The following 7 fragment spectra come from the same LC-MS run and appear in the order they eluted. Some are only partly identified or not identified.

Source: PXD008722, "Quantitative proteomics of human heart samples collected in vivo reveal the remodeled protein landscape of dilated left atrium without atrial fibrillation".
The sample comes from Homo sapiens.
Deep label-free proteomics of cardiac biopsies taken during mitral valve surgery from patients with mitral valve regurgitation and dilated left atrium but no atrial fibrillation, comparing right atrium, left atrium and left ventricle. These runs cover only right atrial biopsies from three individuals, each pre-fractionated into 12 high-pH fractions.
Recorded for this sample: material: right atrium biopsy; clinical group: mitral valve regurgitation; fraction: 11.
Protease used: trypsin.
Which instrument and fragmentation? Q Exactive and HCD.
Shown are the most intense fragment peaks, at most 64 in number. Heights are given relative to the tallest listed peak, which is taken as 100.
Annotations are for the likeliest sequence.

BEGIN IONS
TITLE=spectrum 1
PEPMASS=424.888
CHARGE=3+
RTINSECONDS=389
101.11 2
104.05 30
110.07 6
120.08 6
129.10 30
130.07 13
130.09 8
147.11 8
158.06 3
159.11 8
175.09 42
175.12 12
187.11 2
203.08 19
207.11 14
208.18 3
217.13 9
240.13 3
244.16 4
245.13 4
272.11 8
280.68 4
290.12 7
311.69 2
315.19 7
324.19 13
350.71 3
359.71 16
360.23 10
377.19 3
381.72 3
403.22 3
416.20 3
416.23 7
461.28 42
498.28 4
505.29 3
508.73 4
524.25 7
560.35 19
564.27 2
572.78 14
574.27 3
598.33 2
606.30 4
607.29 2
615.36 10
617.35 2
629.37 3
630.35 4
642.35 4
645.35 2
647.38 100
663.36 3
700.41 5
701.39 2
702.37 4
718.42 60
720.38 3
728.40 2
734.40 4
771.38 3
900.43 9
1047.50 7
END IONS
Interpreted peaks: 101.11 [a1] | 110.07 [H immonium] | 120.08 [F immonium] | 129.10 [y1-H2O] | 130.09 [y1-NH3] | 147.11 [y1] | 377.19 [y5-H2O++] | 505.29 [y3] | 524.25 [y7++] | 564.27 [y8-NH3++] | 572.78 [y8++] | 642.35 [y4] | 771.38 [y5] | 900.43 [y6] | 1047.50 [y7]
Call: KPFEEHW[+15.9949]RK (about even, 40%); something unlisted (about even, 60%)

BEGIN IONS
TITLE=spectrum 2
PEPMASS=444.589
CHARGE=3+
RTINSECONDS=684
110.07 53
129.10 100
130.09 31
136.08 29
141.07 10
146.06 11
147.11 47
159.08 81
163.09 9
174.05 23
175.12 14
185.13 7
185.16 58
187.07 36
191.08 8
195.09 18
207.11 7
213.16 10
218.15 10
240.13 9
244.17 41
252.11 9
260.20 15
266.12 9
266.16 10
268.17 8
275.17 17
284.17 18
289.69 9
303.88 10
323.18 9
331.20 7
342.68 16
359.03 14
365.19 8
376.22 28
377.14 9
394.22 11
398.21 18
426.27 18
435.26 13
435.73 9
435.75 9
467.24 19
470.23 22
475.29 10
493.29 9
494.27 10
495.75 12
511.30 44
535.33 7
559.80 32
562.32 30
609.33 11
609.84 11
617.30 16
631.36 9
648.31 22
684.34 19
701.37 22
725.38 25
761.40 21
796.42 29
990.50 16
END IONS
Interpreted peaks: 110.07 [H immonium] | 129.10 [y1-H2O] | 130.09 [y1-NH3] | 136.08 [Y immonium] | 147.11 [y1] | 185.16 [a2] | 213.16 [b2] | 218.15 [y2] | 266.12 [internal GHA] | 268.17 [b5++] | 275.17 [y3] | 323.18 [internal KGH] | 376.22 [y4] | 394.22 [internal KGHA] | 467.24 [y9++] | 475.29 [y5] | 495.75 [y10++] | 535.33 [b5] | 559.80 [y11++] | 562.32 [y6] | 609.33 [y12++] | 609.84 [y12++ isotope] | 725.38 [y7] | 796.42 [y8] | 990.50 [y10]
Call: LVKGHAYSVTGAK via the M+1 peak (almost certain, 99%)
Mods: none; Protein: Calpain-1 catalytic subunit (CAPN1, P07384); Protein positions: 268-280

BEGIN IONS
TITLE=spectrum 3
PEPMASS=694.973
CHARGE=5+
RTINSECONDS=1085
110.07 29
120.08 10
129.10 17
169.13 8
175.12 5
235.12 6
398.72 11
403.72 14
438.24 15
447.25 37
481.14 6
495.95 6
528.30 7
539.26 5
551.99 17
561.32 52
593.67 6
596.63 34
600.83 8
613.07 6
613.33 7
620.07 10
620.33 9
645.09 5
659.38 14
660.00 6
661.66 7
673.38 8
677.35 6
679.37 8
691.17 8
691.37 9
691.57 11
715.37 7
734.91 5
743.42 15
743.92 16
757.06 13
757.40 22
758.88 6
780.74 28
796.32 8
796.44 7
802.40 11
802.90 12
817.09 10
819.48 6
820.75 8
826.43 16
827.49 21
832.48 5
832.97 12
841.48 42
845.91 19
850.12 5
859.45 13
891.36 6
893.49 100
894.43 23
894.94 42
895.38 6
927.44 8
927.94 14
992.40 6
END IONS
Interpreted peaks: 110.07 [H immonium] | 175.12 [y1] | 235.12 [internal PH] | 398.72 [y7++] | 438.24 [y8-H2O++] | 447.25 [y8++] | 495.95 [b12+++] | 528.30 [b13+++] | 561.32 [b14+++] | 593.67 [b15+++] | 596.63 [y18+++] | 600.83 [y11++] | 659.38 [y6] | 679.37 [b11++] | 691.17 [parent-NH3^5] | 691.37 [parent-NH3^5 isotope] | 691.57 [parent-NH3^5 2nd isotope] | 715.37 [y14++] | 734.91 [b12-NH3++] | 743.42 [b12++] | 743.92 [b12++ isotope] | 757.06 [b21+++] | 757.40 [b21+++ isotope] | 758.88 [y15++] | 780.74 [b22+++] | 796.44 [y7] | 802.40 [y16++] | 802.90 [y16++ isotope] | 826.43 [b23+++] | 832.48 [b14-H2O++] | 832.97 [b14-NH3++] | 841.48 [b14++] | 845.91 [y17++] | 859.45 [b24+++] | 893.49 [y8] | 894.43 [y18++] | 894.94 [y18++ isotope]
Call: ERRPVRPHTVEKPVPSSSGGDAHVPHGSQVIR via the M+2 peak (highly likely, 90%)
Mods: none; Protein: Presequence protease, mitochondrial (PITRM1, Q5JRX3); Protein positions: 809-840

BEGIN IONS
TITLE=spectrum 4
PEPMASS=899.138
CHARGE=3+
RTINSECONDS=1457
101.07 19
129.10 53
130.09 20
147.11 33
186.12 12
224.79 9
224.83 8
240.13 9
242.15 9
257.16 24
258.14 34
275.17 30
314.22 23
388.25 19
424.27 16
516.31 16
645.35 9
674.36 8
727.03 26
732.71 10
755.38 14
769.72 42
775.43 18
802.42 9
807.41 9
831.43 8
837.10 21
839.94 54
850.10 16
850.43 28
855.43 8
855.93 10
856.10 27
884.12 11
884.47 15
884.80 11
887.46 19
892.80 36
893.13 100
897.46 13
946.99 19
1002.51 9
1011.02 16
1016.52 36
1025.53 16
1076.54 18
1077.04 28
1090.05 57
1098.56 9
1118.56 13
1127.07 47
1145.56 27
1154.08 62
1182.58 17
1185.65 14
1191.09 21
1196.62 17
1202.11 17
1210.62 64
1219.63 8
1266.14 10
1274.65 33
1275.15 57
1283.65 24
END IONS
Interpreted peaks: 101.07 [Q immonium] | 129.10 [y1-H2O] | 130.09 [y1-NH3] | 147.11 [y1] | 186.12 [b2] | 242.15 [internal QL] | 257.16 [y2-H2O] | 258.14 [y2-NH3] | 275.17 [y2] | 314.22 [b3] | 388.25 [y3] | 424.27 [b4-H2O] | 516.31 [y4] | 645.35 [y5] | 674.36 [b6] | 755.38 [b13++] | 775.43 [y13++] | 802.42 [b7] | 831.43 [y14-NH3++] | 837.10 [y21+++] | 839.94 [y14++] | 856.10 [y22+++] | 892.80 [parent-H2O+++] | 893.13 [parent-NH3+++] | 897.46 [y15++] | 946.99 [y16++] | 1002.51 [y17-NH3++] | 1011.02 [y17++] | 1016.52 [b9] | 1025.53 [b18++] | 1076.54 [y18++] | 1077.04 [y18++ isotope] | 1090.05 [b19++] | 1118.56 [y19-NH3++] | 1127.07 [y19++] | 1145.56 [b10] | 1154.08 [b20++] | 1182.58 [y20-NH3++] | 1185.65 [y10] | 1191.09 [y20++] | 1202.11 [b21-NH3++] | 1210.62 [b21++] | 1266.14 [b22-NH3++] | 1274.65 [b22++] | 1275.15 [y22-NH3++] | 1283.65 [y22++]
Call: KGKQTMQVDEHARPQTTLEQLQK via the M+1 peak (almost certain, 99%)
Mods: none; Protein: 3-ketoacyl-CoA thiolase, mitochondrial (ACAA2, P42765); Protein positions: 212-234

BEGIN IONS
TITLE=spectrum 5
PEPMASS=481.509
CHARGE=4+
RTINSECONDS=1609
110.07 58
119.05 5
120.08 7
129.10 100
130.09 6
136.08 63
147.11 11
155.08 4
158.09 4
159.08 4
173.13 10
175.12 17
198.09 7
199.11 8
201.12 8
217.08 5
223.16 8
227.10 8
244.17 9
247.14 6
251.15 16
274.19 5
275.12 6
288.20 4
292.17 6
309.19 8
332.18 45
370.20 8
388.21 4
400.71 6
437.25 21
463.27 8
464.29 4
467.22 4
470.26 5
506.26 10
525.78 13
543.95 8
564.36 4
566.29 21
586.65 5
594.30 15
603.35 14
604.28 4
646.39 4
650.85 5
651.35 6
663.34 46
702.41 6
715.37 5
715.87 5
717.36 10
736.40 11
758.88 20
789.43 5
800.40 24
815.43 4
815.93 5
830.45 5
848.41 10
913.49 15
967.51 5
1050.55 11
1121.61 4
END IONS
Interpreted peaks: 110.07 [H immonium] | 136.08 [Y immonium] | 158.09 [y1-NH3] | 173.13 [internal LS-CO] | 175.12 [y1] | 199.11 [internal PE-CO] | 201.12 [internal LS] | 217.08 [internal SE] | 223.16 [internal IH-CO] | 227.10 [internal PE] | 251.15 [internal IH] | 274.19 [y2] | 275.12 [internal HH] | 292.17 [b2] | 332.18 [y5++] | 388.21 [internal IHH] | 400.71 [y6++] | 437.25 [y3] | 467.22 [internal SEIH] | 506.26 [y12+++] | 525.78 [y8++] | 543.95 [y13+++] | 566.29 [y4] | 586.65 [y14+++] | 594.30 [y9++] | 650.85 [y10++] | 651.35 [y10++ isotope] | 663.34 [y5] | 715.37 [y11++] | 715.87 [y11++ isotope] | 758.88 [y12++] | 800.40 [y6] | 815.43 [y13++] | 815.93 [y13++ isotope] | 913.49 [y7] | 1050.55 [y8] | 1121.61 [b9]
Call: YKLSEIHHLHPEYVR via the M+2 peak (almost certain, 99%)
Mods: none; Protein: Zinc finger CCCH-type antiviral protein 1 (ZC3HAV1, Q7Z2W4); Protein positions: 728-742

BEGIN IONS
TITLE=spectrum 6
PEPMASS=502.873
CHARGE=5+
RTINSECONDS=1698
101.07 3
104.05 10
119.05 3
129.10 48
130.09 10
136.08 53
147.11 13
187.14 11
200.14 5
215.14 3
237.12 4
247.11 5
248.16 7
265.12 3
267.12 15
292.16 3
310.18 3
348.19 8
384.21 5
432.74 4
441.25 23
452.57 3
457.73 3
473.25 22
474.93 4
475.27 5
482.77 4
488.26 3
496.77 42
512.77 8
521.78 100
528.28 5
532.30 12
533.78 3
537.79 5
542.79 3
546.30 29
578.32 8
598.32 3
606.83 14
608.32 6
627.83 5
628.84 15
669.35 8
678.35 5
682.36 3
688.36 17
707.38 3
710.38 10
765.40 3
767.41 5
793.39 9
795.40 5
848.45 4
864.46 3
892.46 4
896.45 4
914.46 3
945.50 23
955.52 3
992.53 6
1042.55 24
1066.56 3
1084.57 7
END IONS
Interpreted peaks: -
Call: unassigned

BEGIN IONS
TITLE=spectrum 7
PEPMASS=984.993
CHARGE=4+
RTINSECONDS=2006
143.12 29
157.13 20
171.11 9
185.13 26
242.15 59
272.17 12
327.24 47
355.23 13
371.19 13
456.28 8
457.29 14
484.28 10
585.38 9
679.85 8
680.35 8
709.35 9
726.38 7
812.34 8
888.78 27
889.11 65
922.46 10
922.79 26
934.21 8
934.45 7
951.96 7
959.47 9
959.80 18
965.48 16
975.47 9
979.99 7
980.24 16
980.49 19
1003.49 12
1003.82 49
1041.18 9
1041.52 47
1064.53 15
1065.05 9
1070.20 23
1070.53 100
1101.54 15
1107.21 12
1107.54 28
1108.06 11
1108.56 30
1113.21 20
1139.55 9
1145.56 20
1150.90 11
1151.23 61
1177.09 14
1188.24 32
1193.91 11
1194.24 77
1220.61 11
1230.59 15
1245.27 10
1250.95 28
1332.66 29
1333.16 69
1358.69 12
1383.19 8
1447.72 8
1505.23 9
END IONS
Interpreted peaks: 157.13 [a2] | 185.13 [b2] | 242.15 [b3] | 272.17 [y2] | 327.24 [a4] | 355.23 [b4] | 371.19 [internal EQI] | 456.28 [a5] | 457.29 [y4] | 484.28 [b5] | 585.38 [y5] | 679.85 [y11++] | 680.35 [y11++ isotope] | 709.35 [b7-NH3] | 726.38 [b7] | 888.78 [y23+++] | 889.11 [y23+++ isotope] | 922.46 [y24+++] | 922.79 [y24+++ isotope] | 979.99 [parent-NH3++++] | 980.24 [parent-NH3++++ isotope] | 980.49 [parent-NH3++++ 2nd isotope] | 1003.49 [y26+++] | 1003.82 [y26+++ isotope] | 1041.18 [y27+++] | 1041.52 [b10] | 1070.20 [y28+++] | 1070.53 [y28+++ isotope] | 1101.54 [y9] | 1108.06 [y19++] | 1108.56 [y19++ isotope] | 1150.90 [y30+++] | 1151.23 [y30+++ isotope] | 1193.91 [y31+++] | 1194.24 [y31+++ isotope] | 1230.59 [y10] | 1332.66 [y23++] | 1333.16 [y23++ isotope] | 1358.69 [y11] | 1383.19 [y24++]
Call: LAGIENQSLDQTPQSHSSEQIQAIKEEEEEKGKPR via the M+3 peak (highly likely, 95%)
Mods: none; Protein: cGMP-inhibited 3',5'-cyclic phosphodiesterase 3A (PDE3A, Q14432); Protein positions: 1096-1130